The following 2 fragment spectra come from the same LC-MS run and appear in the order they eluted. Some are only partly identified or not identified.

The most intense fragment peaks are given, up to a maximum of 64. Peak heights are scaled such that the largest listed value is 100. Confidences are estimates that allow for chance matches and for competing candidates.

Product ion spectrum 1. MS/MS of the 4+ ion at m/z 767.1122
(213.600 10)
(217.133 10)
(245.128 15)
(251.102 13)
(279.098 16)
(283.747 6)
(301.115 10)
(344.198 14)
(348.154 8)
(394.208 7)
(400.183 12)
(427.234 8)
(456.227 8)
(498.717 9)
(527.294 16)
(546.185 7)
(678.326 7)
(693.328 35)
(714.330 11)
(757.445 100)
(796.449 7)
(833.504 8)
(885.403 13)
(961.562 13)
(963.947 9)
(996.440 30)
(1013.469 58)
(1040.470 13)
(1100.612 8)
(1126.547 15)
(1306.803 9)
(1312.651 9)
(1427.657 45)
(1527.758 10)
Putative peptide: YDAPFVFAEVN(deam)ADVVDWIQQDDGSVHK, 65%; or YDAPFVFAEVNADVVDWIQQDDGSVHK as its M+1 isotope, 25%
Deamidation and a 13C precursor both add about 1 Da.
Protein match: Protein-glutamine gamma-glutamyltransferase 2 (TGM2, P21980)
Annotated peaks (best match):
(213.600 10) "?"
(217.133 10) "internal-PF-CO"
(245.128 15) "internal-PF"
(251.102 13) "a2"
(279.098 16) "b2"
(283.747 6) "?"
(301.115 10) "?"
(344.198 14) "internal-PFV"
(348.154 8) "internal-FAE"
(394.208 7) "?"
(400.183 12) "?"
(427.234 8) "?"
(456.227 8) "?"
(498.717 9) "y9-NH3 2+"
(527.294 16) "y5"
(546.185 7) "?"
(678.326 7) "?"
(693.328 35) "b6"
(714.330 11) "y12 2+"
(757.445 100) "?"
(796.449 7) "?"
(833.504 8) "?"
(885.403 13) "y8"
(961.562 13) "?"
(963.947 9) "y17 2+"
(996.440 30) "y9-NH3"
(1013.469 58) "y9"
(1040.470 13) "b9"
(1100.612 8) "?"
(1126.547 15) "y10"
(1306.803 9) "?"
(1312.651 9) "y11"
(1427.657 45) "y12"
(1527.758 10) "?"

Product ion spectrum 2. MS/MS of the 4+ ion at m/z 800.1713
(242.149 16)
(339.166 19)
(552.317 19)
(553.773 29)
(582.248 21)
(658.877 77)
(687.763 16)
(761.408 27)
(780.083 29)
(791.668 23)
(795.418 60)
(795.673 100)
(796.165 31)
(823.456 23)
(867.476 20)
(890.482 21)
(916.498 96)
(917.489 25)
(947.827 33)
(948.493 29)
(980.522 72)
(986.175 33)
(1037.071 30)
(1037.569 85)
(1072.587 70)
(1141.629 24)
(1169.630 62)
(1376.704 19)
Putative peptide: QLNGDAFIGHALQWTLDNVFLSTPNLRR as its M+1 isotope, 75%; or QLN(deam)GDAFIGHALQWTLDNVFLSTPNLRR, 10%
Deamidation and a 13C precursor both add about 1 Da.
Protein match: Collagen alpha-6(VI) chain (COL6A6, A6NMZ7)
Annotated peaks (best match):
(242.149 16) "b2"
(339.166 19) "b3-NH3"
(552.317 19) "y9 2+"
(553.773 29) "b11-H2O 2+"
(582.248 21) "b6-NH3"
(658.877 77) "y11 2+"
(687.763 16) "?"
(761.408 27) "?"
(780.083 29) "y20 3+"
(791.668 23) "?"
(795.418 60) "prec-H2O 4+"
(795.673 100) "prec-NH3 4+"
(796.165 31) "?"
(823.456 23) "y14 2+"
(867.476 20) "?"
(890.482 21) "y23 3+"
(916.498 96) "y15 2+"
(917.489 25) "?"
(947.827 33) "y25 3+"
(948.493 29) "?"
(980.522 72) "y16 2+"
(986.175 33) "?"
(1037.071 30) "y17 2+"
(1037.569 85) "y17 2+ isotope"
(1072.587 70) "y18 2+"
(1141.629 24) "?"
(1169.630 62) "y20 2+"
(1376.704 19) "?"

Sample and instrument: organism=Homo sapiens. Conditions of this sample: material: lung tissue; clinical group: adjacent non-malignant lung tissue; method: nanoLC-MS/MS, Q Exactive Plus, data-dependent, label-free. The protease used was trypsin. MS/MS fragmentation: HCD.